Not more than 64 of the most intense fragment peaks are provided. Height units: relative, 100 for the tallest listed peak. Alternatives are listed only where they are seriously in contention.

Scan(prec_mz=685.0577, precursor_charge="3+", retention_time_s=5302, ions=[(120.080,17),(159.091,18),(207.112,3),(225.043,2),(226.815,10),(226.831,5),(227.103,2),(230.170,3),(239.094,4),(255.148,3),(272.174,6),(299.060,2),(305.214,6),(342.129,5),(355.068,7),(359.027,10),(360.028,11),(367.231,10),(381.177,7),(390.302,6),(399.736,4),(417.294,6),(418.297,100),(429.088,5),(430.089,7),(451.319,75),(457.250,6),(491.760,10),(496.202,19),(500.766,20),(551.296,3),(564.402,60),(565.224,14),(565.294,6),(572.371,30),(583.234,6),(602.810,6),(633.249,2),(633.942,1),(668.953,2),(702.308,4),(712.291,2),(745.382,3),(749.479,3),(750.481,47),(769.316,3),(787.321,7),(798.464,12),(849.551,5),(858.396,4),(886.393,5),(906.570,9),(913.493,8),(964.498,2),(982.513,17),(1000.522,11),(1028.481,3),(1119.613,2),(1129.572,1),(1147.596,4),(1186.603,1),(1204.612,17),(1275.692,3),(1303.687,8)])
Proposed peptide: (tmtpro)-LPGPEDSFGVWLK(tmtpro) - almost certain
Formula: C85[13C]14H151N17[15N]4O25
Mass error: -1.4 ppm
Matched intensity: 72%
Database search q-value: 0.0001
Taxon: Bdellovibrio bacteriovorus
Residues the ladder does not order: P2-G3, P4-E5
Fragment matches: 418.297 is b1+; 451.319 is y1+; 564.402 is y2+; 750.481 is y3+; 572.371 is b3+; 496.202 is internal-PGPED; 159.091 is immonium W; 1204.612 is b9+; 982.513 is b7-H2O+; 120.080 is immonium F; 798.464 is b5+; 1000.522 is b7+; 367.231 is y3-NH3++; 906.570 is y5+; 1303.687 is b10+; 913.493 is b6+; 381.177 is internal-PGPE; 583.234 is internal-PGPEDS; 305.214 is intact tag; 390.302 is a1+; 342.129 is internal-PED; 849.551 is y4+; 1147.596 is b8+; 1275.692 is a10+; 227.103 is internal-PE; 633.249 is internal-PEDSFG; 1129.572 is b8-H2O+; 1186.603 is b9-H2O+

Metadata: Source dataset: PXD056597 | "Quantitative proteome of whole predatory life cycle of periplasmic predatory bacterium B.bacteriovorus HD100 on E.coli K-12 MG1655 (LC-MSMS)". The sample analysed here came from Bdellovibrio bacteriovorus HD100. Recorded for this sample: strain: HD100 and K-12 MG1655; material: cell pellet; genotype: wild type; medium: Ca/HEPES buffer. Proteins were proteolysed with trypsin. The instrument in this experiment was Orbitrap Fusion Lumos.